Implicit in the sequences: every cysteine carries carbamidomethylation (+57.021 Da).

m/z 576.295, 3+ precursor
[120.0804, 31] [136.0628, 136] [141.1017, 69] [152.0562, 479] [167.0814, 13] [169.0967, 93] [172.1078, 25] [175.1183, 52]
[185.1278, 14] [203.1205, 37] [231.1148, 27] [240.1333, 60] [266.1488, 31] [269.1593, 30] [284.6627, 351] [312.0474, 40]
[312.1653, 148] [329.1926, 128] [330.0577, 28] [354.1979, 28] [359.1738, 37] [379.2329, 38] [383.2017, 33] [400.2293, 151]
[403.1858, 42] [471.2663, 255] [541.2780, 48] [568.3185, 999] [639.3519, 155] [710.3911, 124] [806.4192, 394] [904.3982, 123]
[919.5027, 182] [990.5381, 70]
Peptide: MVQLS[Phospho]PPALAAPAAPGR (high, 99%)
Theoretical neutral mass: 1725.8637 Da
Matched intensity: 81%
From protein: T-cell acute lymphocytic leukemia protein 1 (TAL1, P17542)
Protein positions: 118-134
Precursor neutral mass: 1725.863 Da
Explained peaks: 568.3185 is y6, 806.4192 is b8-H3PO4, 284.6627 is y6 2+, 471.2663 is y5, 919.5027 is b9-H3PO4, 639.3519 is y7, 400.2293 is y4, 312.1653 is y3-NH3, 329.1926 is y3, 710.3911 is y8, 904.3982 is b8, 169.0967 is int. PA, 990.5381 is b10-H3PO4, 141.1017 is int. PA-CO, 240.1333 is int. AAP, 175.1183 is y1, 541.2780 is b5-H3PO4, 379.2329 is int. PPAL, 359.1738 is b3, 203.1205 is a2, 383.2017 is y4-NH3, 266.1488 is int. PPA, 231.1148 is b2, 185.1278 is int. AL

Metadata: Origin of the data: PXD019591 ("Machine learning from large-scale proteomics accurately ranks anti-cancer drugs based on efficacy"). Species of origin: Homo sapiens. Protease for the digest: trypsin. The experiment used Q Exactive Plus as its mass spectrometer.